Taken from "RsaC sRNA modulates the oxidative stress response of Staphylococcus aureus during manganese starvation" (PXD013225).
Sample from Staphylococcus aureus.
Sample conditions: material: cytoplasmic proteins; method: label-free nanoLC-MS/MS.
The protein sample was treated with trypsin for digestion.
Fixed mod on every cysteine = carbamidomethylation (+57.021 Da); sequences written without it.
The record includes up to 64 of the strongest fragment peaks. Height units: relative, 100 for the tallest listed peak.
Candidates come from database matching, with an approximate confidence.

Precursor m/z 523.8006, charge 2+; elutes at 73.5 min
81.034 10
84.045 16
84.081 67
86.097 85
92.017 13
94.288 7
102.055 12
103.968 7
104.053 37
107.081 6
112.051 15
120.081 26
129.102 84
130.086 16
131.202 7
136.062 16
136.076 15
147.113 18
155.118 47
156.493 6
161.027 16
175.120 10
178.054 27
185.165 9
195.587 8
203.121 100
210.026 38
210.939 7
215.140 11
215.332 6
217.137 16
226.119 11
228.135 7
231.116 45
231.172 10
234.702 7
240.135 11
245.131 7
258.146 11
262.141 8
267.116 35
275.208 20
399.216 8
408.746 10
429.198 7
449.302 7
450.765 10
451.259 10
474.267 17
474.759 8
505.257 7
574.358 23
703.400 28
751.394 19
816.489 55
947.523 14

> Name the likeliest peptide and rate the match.
* VMLEGLEKK (confident)

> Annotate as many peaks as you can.
84.045 [imm(E-18)], 84.081 [imm(K-17)], 86.097 [imm(L/I)], 102.055 [imm(E)], 104.053 [imm(M)], 129.102 [y1-18], 130.086 [y1-17], 147.113 [y1], 203.121 [a2], 217.137 [int ML-28], 231.116 [b2], 240.135 [int EK-18], 245.131 [int ML], 258.146 [int EK], 275.208 [y2], 408.746 [y7^2+], 429.198 [int EGLE], 474.267 [y8^2+], 574.358 [y5], 703.400 [y6], 816.489 [y7], 947.523 [y8]

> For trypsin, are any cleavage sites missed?
Missed cleavages: 1; C-terminal to K8.

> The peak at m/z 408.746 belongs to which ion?
The signal at m/z 408.746 corresponds to y7^2+, namely the last 7 residues (LEGLEKK), charge 2+.

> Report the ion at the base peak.
The ion observed at m/z 203.121 is a2. It represents the first 2 residues (VM), charge 1+, minus CO.